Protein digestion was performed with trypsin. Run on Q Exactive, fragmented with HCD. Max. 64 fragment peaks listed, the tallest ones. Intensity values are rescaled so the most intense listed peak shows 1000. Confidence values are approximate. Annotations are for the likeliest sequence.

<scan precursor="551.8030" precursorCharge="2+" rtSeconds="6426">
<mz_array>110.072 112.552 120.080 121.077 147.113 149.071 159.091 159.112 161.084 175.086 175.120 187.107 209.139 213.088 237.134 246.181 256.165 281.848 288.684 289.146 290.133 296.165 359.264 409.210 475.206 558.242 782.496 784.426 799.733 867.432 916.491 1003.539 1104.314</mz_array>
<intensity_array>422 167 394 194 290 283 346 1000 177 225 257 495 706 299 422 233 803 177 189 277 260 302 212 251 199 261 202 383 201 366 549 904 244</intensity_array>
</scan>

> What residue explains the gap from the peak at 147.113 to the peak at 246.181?
That is a gap of 99.068, so it matches valine (V) (residue mass 99.068).

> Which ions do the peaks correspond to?
147.113: y1 | 159.112: a2 | 187.107: b2 | 246.181: y2 | 359.264: y3 | 916.491: y8

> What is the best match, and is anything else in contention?
VSDDDVILVK (0.99)